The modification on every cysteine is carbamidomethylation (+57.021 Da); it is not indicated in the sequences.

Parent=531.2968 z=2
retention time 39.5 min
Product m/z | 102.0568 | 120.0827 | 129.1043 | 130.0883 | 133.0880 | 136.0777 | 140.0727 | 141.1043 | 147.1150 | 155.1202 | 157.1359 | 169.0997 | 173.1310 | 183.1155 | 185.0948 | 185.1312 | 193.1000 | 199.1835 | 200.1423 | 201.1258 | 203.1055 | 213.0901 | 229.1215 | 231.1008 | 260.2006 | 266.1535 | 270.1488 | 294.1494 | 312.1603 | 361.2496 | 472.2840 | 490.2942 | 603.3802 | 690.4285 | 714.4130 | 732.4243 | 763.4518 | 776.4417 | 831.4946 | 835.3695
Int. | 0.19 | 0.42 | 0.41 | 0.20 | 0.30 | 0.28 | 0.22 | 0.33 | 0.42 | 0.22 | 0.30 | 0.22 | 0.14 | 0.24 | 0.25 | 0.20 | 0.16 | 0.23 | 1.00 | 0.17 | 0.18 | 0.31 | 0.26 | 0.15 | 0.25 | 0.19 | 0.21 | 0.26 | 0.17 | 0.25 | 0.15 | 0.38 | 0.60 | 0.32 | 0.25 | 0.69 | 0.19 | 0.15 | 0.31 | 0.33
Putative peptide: ETVEIETIK [0.99]
Mods: none
Calculated monoisotopic mass: 1060.5652 Da
Fragment assignments:
  102.0568 a1
  129.1043 y1-H2O
  130.0883 y1-NH3
  147.1150 y1
  203.1055 a2
  213.0901 b2-H2O
  231.1008 b2
  260.2006 y2
  312.1603 b3-H2O
  361.2496 y3
  472.2840 y4-H2O
  490.2942 y4
  603.3802 y5
  714.4130 y6-H2O
  732.4243 y6
  831.4946 y7

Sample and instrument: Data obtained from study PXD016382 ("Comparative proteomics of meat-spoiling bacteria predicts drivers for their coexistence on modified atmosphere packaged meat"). Sample conditions: material: bacterial cells; medium: meat simulation medium; time: exponential growth phase. Digestion protease: trypsin. The mass spectrometer used was Q Exactive HF-X, with HCD as the fragmentation method.